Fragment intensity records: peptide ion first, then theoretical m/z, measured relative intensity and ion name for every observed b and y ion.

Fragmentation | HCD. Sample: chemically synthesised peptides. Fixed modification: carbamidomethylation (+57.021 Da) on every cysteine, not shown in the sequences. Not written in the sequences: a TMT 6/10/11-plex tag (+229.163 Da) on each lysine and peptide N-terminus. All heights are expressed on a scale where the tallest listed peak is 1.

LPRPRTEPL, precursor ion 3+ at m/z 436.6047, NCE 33
(132.102,0.06) = y1
(229.155,1.00) = y2
(298.708,0.51) = b3^2
(343.254,0.43) = b1
(425.285,0.06) = b5^2
(475.809,0.06) = b6^2
(483.280,0.20) = y8^2
(540.330,0.20) = b7^2
(712.399,0.29) = y6

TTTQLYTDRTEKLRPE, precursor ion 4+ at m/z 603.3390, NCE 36
(245.113,0.40) = y2
(419.921,1.00) = y8^3
(432.266,0.20) = b2
(436.282,0.10) = y5^2
(533.313,0.20) = b3
(551.327,0.20) = y7^2
(661.372,0.40) = b4
(774.456,0.10) = b5

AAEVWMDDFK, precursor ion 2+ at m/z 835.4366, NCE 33
(301.207,0.38) = b1
(372.244,0.27) = b2
(376.276,0.29) = y1
(501.287,0.78) = b3
(523.344,1.00) = y2
(600.355,0.59) = b4
(638.371,0.40) = y3
(753.398,0.17) = y4
(786.435,0.24) = b5
(884.439,0.22) = y5
(917.475,0.09) = b6
(1032.502,0.19) = b7
(1070.518,0.27) = y6
(1147.529,0.28) = b8
(1169.586,0.11) = y7
(1294.598,0.03) = b9
(1298.629,0.06) = y8
(1369.666,0.08) = y9